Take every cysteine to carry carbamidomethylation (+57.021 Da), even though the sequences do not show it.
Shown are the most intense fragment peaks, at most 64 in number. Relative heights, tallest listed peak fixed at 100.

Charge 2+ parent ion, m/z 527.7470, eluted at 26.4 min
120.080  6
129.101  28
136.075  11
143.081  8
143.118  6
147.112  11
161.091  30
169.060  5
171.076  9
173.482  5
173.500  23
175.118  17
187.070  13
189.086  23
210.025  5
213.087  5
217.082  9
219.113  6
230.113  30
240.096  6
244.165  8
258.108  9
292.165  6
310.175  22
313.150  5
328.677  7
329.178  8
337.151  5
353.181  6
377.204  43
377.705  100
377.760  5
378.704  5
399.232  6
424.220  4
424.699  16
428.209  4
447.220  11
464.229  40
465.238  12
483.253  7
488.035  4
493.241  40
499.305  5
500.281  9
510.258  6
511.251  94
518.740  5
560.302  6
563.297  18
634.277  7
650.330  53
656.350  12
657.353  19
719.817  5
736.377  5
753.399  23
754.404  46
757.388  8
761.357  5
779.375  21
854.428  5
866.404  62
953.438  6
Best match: TSSESVGTMR
Chance of being right: 99%
Molecular formula: C40H71N13O18S | Error: +3.2 ppm | Intensity explained: 30% | Bond coverage: 7 of 9 | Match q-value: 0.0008 | Protein: Serine/threonine-protein kinase 3 (Stk3, Q9JI10) | Position in protein: 329-338 | Organism: Mus musculus | Precursor neutral mass: 1053.479 Da | Residues the ladder does not order: G7-M9
Peaks accounted for: 161.091: a2; 171.076: b2-18; 175.118: y1; 189.086: b2; 258.108: b3-18; 424.699: y8-18^2+; 464.229: y4; 518.740: prec-18^2+; 563.297: y5; 650.330: y6; 761.357: y7-18; 779.375: y7; 866.404: y8; 953.438: y9

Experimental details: The sample was obtained from Mus musculus. Proteins were proteolysed with trypsin. Acquisition details: instrument Orbitrap Fusion Lumos, fragmentation HCD.